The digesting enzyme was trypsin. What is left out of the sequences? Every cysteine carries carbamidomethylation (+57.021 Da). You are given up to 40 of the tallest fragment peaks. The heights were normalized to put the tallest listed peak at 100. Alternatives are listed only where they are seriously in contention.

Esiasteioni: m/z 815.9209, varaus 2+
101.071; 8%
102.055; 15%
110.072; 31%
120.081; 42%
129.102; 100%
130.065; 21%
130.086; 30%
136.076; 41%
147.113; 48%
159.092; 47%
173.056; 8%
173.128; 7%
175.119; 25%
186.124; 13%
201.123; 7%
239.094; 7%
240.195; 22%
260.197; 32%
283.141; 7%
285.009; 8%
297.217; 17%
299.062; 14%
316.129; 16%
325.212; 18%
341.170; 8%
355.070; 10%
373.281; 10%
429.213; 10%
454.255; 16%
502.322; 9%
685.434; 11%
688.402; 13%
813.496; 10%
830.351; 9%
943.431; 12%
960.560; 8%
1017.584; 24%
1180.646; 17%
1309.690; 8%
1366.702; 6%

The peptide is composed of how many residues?
14 residues.

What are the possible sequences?
* N(+0.98)GDGKEDLIWEILK - probable

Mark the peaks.
147.113: y1, 260.197: y2, 373.281: y3, 502.322: y4, 688.402: y5, 173.056: b2, 830.351: b8, 943.431: b9, 129.102: y1-H2O, 130.086: y1-NH3, 429.213: int IWE, 102.055: E immonium, 159.092: W immonium

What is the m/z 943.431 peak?
The signal at m/z 943.431 is annotated b9: the first 9 residues (NGDGKEDLI), charge 1+.

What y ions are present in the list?
y1, y2, y3, y4 and y5.

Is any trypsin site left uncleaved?
Yes: after K5 (1 in all).

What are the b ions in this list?
b2, b8 and b9.